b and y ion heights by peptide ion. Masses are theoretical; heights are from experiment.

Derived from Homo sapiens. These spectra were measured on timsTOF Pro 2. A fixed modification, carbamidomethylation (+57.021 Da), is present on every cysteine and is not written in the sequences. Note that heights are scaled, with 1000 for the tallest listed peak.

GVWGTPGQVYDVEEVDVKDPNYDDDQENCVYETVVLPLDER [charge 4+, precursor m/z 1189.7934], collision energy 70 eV
-----
m/z = 304.16 ab = 462 annotation = y2;
m/z = 315.17 ab = 119 annotation = y5^2;
m/z = 343.18 ab = 70 annotation = b3;
m/z = 400.20 ab = 73 annotation = b4;
m/z = 419.19 ab = 67 annotation = y3;
m/z = 501.25 ab = 134 annotation = b5;
m/z = 532.27 ab = 79 annotation = y4;
m/z = 629.33 ab = 1000 annotation = y5;
m/z = 667.35 ab = 152 annotation = y11^2;
m/z = 742.41 ab = 391 annotation = y6;
m/z = 783.38 ab = 61 annotation = b8;
m/z = 841.48 ab = 161 annotation = y7;
m/z = 882.45 ab = 48 annotation = b9;
m/z = 940.55 ab = 146 annotation = y8;
m/z = 979.98 ab = 101 annotation = b18^2;
m/z = 982.48 ab = 33 annotation = y16^2;
m/z = 1037.49 ab = 28 annotation = b19^2;
m/z = 1041.59 ab = 51 annotation = y9;
m/z = 1045.51 ab = 13 annotation = b10;
m/z = 1143.04 ab = 13 annotation = b21^2;
m/z = 1170.64 ab = 62 annotation = y10;
m/z = 1224.57 ab = 73 annotation = b22^2;
m/z = 1259.61 ab = 76 annotation = b12;
m/z = 1293.57 ab = 18 annotation = y21^2;
m/z = 1333.70 ab = 36 annotation = y11;
m/z = 1339.60 ab = 67 annotation = b24^2;
m/z = 1388.65 ab = 97 annotation = b13;
m/z = 1397.11 ab = 122 annotation = b25^2;
m/z = 1432.77 ab = 58 annotation = y12;
m/z = 1517.69 ab = 74 annotation = b14;
m/z = 1616.76 ab = 45 annotation = b15;
m/z = 1662.70 ab = 65 annotation = b29^2;
m/z = 1684.76 ab = 34 annotation = y28^2;
m/z = 1706.84 ab = 49 annotation = y14;
m/z = 1712.23 ab = 19 annotation = b30^2;
m/z = 1731.79 ab = 67 annotation = b16
-----

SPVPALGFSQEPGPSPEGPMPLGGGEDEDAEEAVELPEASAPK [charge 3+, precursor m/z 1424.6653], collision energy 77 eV
-----
m/z = 244.17 ab = 352 annotation = y2;
m/z = 284.16 ab = 352 annotation = b3;
m/z = 315.20 ab = 311 annotation = y3;
m/z = 381.21 ab = 311 annotation = b4;
m/z = 402.23 ab = 363 annotation = y4;
m/z = 452.25 ab = 399 annotation = b5;
m/z = 473.27 ab = 368 annotation = y5;
m/z = 556.30 ab = 109 annotation = y11^2;
m/z = 565.33 ab = 399 annotation = b6;
m/z = 602.31 ab = 238 annotation = y6;
m/z = 622.36 ab = 228 annotation = b7;
m/z = 685.35 ab = 62 annotation = y13^2;
m/z = 699.37 ab = 1000 annotation = y7;
m/z = 769.42 ab = 285 annotation = b8;
m/z = 812.45 ab = 326 annotation = y8;
m/z = 856.46 ab = 280 annotation = b9;
m/z = 900.41 ab = 197 annotation = y17^2;
m/z = 941.49 ab = 502 annotation = y9;
m/z = 984.51 ab = 270 annotation = b10;
m/z = 993.44 ab = 337 annotation = y19^2;
m/z = 1021.96 ab = 368 annotation = y20^2;
m/z = 1040.56 ab = 306 annotation = y10;
m/z = 1050.47 ab = 316 annotation = y21^2;
m/z = 1111.60 ab = 643 annotation = y11;
m/z = 1113.56 ab = 342 annotation = b11;
m/z = 1155.53 ab = 270 annotation = y23^2;
m/z = 1240.64 ab = 207 annotation = y12;
m/z = 1267.63 ab = 52 annotation = b13;
m/z = 1269.58 ab = 145 annotation = y25^2;
m/z = 1298.09 ab = 420 annotation = y26^2;
m/z = 1362.61 ab = 47 annotation = y27^2;
m/z = 1364.68 ab = 228 annotation = b14;
m/z = 1369.68 ab = 130 annotation = y13;
m/z = 1411.14 ab = 119 annotation = y28^2;
m/z = 1440.72 ab = 373 annotation = y14;
m/z = 1451.72 ab = 228 annotation = b15;
m/z = 1454.66 ab = 332 annotation = y29^2;
m/z = 1503.18 ab = 67 annotation = y30^2;
m/z = 1555.75 ab = 238 annotation = y15;
m/z = 1580.22 ab = 259 annotation = y32^2;
m/z = 1644.74 ab = 332 annotation = y33^2;
m/z = 1677.81 ab = 135 annotation = b17;
m/z = 1684.79 ab = 259 annotation = y16;
m/z = 1734.83 ab = 67 annotation = b18;
m/z = 1752.29 ab = 181 annotation = y35^2;
m/z = 1854.33 ab = 228 annotation = y37^2;
m/z = 1928.86 ab = 130 annotation = y18;
m/z = 1962.93 ab = 140 annotation = b20;
m/z = 1994.92 ab = 212 annotation = y40^2
-----

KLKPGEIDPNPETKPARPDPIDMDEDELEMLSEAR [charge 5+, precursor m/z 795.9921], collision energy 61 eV
-----
m/z = 246.16 ab = 606 annotation = y2;
m/z = 327.20 ab = 317 annotation = b6^2;
m/z = 370.28 ab = 731 annotation = b3;
m/z = 375.20 ab = 664 annotation = y3;
m/z = 462.23 ab = 990 annotation = y4;
m/z = 489.78 ab = 846 annotation = b9^2;
m/z = 575.31 ab = 683 annotation = y5;
m/z = 595.33 ab = 385 annotation = b11^2;
m/z = 653.40 ab = 471 annotation = b6;
m/z = 706.36 ab = 769 annotation = y6;
m/z = 835.40 ab = 1000 annotation = y7;
m/z = 881.51 ab = 289 annotation = b8;
m/z = 936.52 ab = 481 annotation = b17^2;
m/z = 946.92 ab = 548 annotation = y16^2;
m/z = 948.48 ab = 414 annotation = y8;
m/z = 978.56 ab = 769 annotation = b9;
m/z = 985.05 ab = 721 annotation = b18^2;
m/z = 1077.52 ab = 346 annotation = y9;
m/z = 1092.60 ab = 452 annotation = b10;
m/z = 1192.55 ab = 231 annotation = y10;
m/z = 1205.14 ab = 644 annotation = b22^2;
m/z = 1318.70 ab = 336 annotation = b12;
m/z = 1321.59 ab = 423 annotation = y11;
m/z = 1392.70 ab = 212 annotation = b25^2;
m/z = 1442.67 ab = 356 annotation = y25^2;
m/z = 1571.27 ab = 635 annotation = b28^2;
m/z = 1682.69 ab = 106 annotation = y14
-----

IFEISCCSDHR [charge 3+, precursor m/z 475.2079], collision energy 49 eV
-----
m/z = 175.12 ab = 500 annotation = y1;
m/z = 261.16 ab = 606 annotation = b2;
m/z = 312.18 ab = 721 annotation = y2;
m/z = 390.20 ab = 500 annotation = b3;
m/z = 514.24 ab = 711 annotation = y4;
m/z = 674.27 ab = 385 annotation = y5;
m/z = 834.30 ab = 212 annotation = y6;
m/z = 921.33 ab = 1000 annotation = y7;
m/z = 1034.41 ab = 442 annotation = y8;
m/z = 1163.46 ab = 423 annotation = y9
-----

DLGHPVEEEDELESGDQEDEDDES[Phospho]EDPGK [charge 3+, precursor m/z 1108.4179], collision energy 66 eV
-----
m/z = 204.13 ab = 139 annotation = y2;
m/z = 229.12 ab = 100 annotation = b2;
m/z = 301.19 ab = 1000 annotation = y3;
m/z = 416.21 ab = 174 annotation = y4;
m/z = 423.20 ab = 366 annotation = b4;
m/z = 520.25 ab = 207 annotation = b5;
m/z = 545.26 ab = 189 annotation = y5;
m/z = 561.24 ab = 189 annotation = b10^2;
m/z = 619.32 ab = 136 annotation = b6;
m/z = 625.76 ab = 201 annotation = b11^2;
m/z = 746.83 ab = 77 annotation = b13^2;
m/z = 748.36 ab = 115 annotation = b7;
m/z = 876.37 ab = 115 annotation = b16^2;
m/z = 877.41 ab = 142 annotation = b8;
m/z = 916.30 ab = 224 annotation = y16^2;
m/z = 956.32 ab = 27 annotation = y8;
m/z = 1006.45 ab = 62 annotation = b9;
m/z = 1121.47 ab = 147 annotation = b10;
m/z = 1250.52 ab = 156 annotation = b11;
m/z = 1363.60 ab = 324 annotation = b12;
m/z = 1454.52 ab = 91 annotation = b25^2;
m/z = 1492.64 ab = 112 annotation = b13;
m/z = 1512.03 ab = 168 annotation = b26^2
-----

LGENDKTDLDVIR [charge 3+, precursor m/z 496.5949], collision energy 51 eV
-----
m/z = 288.20 ab = 592 annotation = y2;
m/z = 387.27 ab = 500 annotation = y3;
m/z = 502.30 ab = 449 annotation = y4;
m/z = 529.23 ab = 490 annotation = b5;
m/z = 615.38 ab = 326 annotation = y5;
m/z = 687.85 ab = 1000 annotation = y12^2;
m/z = 730.41 ab = 745 annotation = y6;
m/z = 831.46 ab = 214 annotation = y7
-----

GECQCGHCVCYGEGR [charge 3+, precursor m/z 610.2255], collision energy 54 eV
-----
m/z = 175.12 ab = 230 annotation = y1;
m/z = 187.07 ab = 615 annotation = b2;
m/z = 232.14 ab = 615 annotation = y2;
m/z = 347.10 ab = 456 annotation = b3;
m/z = 361.18 ab = 259 annotation = y3;
m/z = 415.14 ab = 226 annotation = b7^2;
m/z = 418.20 ab = 393 annotation = y4;
m/z = 569.23 ab = 411 annotation = y9^2;
m/z = 581.27 ab = 1000 annotation = y5;
m/z = 597.74 ab = 244 annotation = y10^2;
m/z = 635.19 ab = 133 annotation = b5;
m/z = 677.76 ab = 400 annotation = y11^2;
m/z = 741.30 ab = 855 annotation = y6;
m/z = 741.79 ab = 370 annotation = y12^2;
m/z = 821.80 ab = 389 annotation = y13^2;
m/z = 829.27 ab = 285 annotation = b7;
m/z = 840.37 ab = 596 annotation = y7;
m/z = 989.30 ab = 78 annotation = b8;
m/z = 1000.40 ab = 737 annotation = y8;
m/z = 1088.37 ab = 174 annotation = b9;
m/z = 1137.46 ab = 163 annotation = y9;
m/z = 1194.48 ab = 163 annotation = y10;
m/z = 1354.51 ab = 100 annotation = y11
-----